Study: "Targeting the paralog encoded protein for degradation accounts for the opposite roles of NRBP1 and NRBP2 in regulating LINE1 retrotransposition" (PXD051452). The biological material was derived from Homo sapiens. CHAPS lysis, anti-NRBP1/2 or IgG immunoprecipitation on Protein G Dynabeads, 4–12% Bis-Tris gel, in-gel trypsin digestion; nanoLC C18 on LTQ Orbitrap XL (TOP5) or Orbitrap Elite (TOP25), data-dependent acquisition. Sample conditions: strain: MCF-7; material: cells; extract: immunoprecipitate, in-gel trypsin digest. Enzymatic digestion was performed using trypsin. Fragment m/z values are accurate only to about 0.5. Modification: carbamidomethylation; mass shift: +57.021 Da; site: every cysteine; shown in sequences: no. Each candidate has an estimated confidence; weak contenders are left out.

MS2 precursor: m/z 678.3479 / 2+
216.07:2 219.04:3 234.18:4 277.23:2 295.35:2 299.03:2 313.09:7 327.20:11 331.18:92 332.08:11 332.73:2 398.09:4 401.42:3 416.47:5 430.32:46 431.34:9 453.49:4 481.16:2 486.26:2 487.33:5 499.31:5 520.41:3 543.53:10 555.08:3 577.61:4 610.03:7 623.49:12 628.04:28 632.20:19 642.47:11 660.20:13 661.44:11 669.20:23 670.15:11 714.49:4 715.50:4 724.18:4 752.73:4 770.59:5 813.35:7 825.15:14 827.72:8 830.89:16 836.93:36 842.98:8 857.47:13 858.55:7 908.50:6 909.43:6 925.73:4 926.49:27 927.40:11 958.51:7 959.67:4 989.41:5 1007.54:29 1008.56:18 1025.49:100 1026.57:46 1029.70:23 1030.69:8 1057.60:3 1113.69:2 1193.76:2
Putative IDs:
* YM[Dioxidation]ATSQVLVPSK, 0.90
Modified residues: dioxidation on M2
Theoretical neutral mass: 1354.6803 Da
Matched intensity: 65%
Cleavages seen: 9 of 11
Measured neutral mass: 1354.681 Da
Residues whose order the peaks leave open: Y1-M2, S11-K12
Matched peaks:
| m/z | ion |
|---|---|
| 234.18 | y2 |
| 299.03 | a2 |
| 327.20 | b2 |
| 331.18 | y3 |
| 398.09 | b3 |
| 430.32 | y4 |
| 431.34 | y4 isotope |
| 481.16 | b4-H2O |
| 499.31 | b4 |
| 543.53 | y5 |
| 642.47 | y6 |
| 669.20 | precursor-H2O++ |
| 714.49 | b6 |
| 770.59 | y7 |
| 813.35 | b7 |
| 857.47 | y8 |
| 858.55 | y8 isotope |
| 908.50 | b8-H2O |
| 909.43 | b8-NH3 |
| 926.49 | b8 |
| 927.40 | b8 isotope |
| 958.51 | y9 |
| 959.67 | y9 isotope |
| 1007.54 | b9-H2O |
| 1025.49 | b9 |
| 1026.57 | b9 isotope |
| 1029.70 | y10 |
| 1030.69 | y10 isotope |